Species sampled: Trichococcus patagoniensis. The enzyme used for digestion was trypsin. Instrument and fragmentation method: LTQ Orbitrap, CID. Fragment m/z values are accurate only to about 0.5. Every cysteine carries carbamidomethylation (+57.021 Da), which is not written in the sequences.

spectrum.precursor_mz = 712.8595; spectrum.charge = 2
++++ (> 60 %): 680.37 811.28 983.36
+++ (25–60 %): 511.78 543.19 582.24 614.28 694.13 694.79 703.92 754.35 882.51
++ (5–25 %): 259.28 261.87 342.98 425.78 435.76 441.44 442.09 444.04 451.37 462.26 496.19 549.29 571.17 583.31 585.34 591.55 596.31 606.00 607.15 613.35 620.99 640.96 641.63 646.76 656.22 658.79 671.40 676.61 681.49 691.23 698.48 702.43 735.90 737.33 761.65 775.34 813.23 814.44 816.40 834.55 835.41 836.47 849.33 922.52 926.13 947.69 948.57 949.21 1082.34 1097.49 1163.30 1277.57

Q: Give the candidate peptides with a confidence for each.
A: AGVDVTAGYETVSR 0.99

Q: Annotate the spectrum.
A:
  462.26 y4
  754.35 y6
  811.28 y7
  882.51 y8
  983.36 y9
  342.98 b4
  442.09 b5
  543.19 b6
  614.28 b7
  671.40 b8
  737.33 y6-NH3
  596.31 b7-H2O
  816.40 b9-H2O
  703.92 precursor-H2O^2

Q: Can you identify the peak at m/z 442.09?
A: Ion b5 is the peak at m/z 442.09: the first 5 residues (AGVDV), charge 1+.

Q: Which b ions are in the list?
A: b4, b5, b6, b7 and b8.

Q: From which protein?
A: Phosphoribosylformylglycinamidine cyclo-ligase (purM, A0A2T5IIF6), residues 8 to 21.

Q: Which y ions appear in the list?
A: y4, y6, y7, y8 and y9.